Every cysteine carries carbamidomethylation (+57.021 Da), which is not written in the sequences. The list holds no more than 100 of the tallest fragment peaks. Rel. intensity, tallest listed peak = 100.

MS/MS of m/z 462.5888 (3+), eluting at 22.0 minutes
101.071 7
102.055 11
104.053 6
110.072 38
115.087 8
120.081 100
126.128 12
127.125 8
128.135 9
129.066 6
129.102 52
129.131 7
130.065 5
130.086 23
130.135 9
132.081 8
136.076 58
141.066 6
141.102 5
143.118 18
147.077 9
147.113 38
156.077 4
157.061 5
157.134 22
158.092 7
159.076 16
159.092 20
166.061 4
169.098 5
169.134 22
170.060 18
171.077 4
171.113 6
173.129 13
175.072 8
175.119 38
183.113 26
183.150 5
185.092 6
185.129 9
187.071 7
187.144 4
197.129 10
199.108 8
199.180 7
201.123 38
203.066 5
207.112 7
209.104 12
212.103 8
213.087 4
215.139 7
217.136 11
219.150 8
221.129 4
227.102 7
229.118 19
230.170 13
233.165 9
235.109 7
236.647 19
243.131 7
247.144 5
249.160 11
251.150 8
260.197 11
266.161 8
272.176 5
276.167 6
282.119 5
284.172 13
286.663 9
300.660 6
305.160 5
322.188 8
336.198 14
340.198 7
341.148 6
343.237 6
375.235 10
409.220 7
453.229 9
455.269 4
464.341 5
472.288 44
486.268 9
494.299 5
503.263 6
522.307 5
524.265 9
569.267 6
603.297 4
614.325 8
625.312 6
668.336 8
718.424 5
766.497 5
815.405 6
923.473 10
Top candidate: SSGSHLVFVPSLR
Confidence: very strong, 99%
Modifications: none
Elemental formula: C62H100N18O18
Mass error: -1.2 ppm
Matched intensity: 26%
Bond coverage: 7 of 12
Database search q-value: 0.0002
Taxon: Homo sapiens
Observed mass: 1384.745 Da
Interpreted peaks: H immonium 110.072, F immonium 120.081, a2 147.077, b2-H2O 157.061, y1-NH3 158.092, b2 175.072, y1 175.119, y4++ 236.647, int. GSH 282.119, y3 375.235, y4 472.288, b6 569.267, b7 668.336, y6 718.424, b8 815.405
Further peaks fit a co-eluting peptide: RISEQFTAMFR (3+), giving y2 322.188, y3 453.229, b4 486.268, y4 524.265, b5 614.325, y5 625.312

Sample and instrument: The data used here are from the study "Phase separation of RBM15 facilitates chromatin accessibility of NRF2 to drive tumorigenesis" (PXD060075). Sample: Homo sapiens. Sample details: extract: immunoprecipitate, in-gel digest. The enzyme used for digestion was trypsin. Run on Q Exactive, fragmented with HCD.